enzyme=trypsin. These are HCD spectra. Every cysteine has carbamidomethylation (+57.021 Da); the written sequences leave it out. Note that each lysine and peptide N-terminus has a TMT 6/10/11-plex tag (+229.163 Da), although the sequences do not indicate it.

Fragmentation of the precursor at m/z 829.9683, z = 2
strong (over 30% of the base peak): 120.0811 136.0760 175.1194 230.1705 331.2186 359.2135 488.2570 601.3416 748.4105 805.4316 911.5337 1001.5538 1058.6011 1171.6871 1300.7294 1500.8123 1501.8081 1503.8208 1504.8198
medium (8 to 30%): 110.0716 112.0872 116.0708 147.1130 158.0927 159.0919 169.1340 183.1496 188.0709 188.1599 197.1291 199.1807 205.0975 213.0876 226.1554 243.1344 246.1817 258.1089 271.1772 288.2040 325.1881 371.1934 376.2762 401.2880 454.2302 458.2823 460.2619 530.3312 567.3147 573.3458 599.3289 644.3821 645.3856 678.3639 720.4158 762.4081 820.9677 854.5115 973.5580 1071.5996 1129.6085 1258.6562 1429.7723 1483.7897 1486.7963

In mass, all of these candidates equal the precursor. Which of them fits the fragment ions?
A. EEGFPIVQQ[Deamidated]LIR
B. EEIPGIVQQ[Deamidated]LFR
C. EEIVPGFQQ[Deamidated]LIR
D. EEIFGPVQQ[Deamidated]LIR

D, namely EEIFGPVQQ[Deamidated]LIR.

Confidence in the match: confident, 98%
Assigned peaks: 488.2570: b2; 805.4316: b5; 175.1194: y1; 230.1705: intact tag; 1058.6011: y9; 601.3416: b3; 748.4105: b4; 911.5337: y8; 1300.7294: y11; 1001.5538: b7; 359.2135: b1; 1171.6871: y10; 120.0811: imm(F); 331.2186: a1; 460.2619: a2; 169.1340: int. PV-28; 401.2880: y3; 973.5580: a7; 854.5115: y7; 573.3458: a3; 1258.6562: b9; 271.1772: y2-17; 158.0927: y1-17; 258.1089: int. QQ[Deamidated]; 1129.6085: b8; 325.1881: int. PVQ; 371.1934: int. QQ[Deamidated]L; 720.4158: a4; 530.3312: y4; 197.1291: int. PV; 205.0975: int. FG; 288.2040: y2; 454.2302: int. PVQQ[Deamidated]; 243.1344: int. EI; 567.3147: int. PVQQ[Deamidated]L; 112.0872: imm(R-17); 820.9677: prec-18^2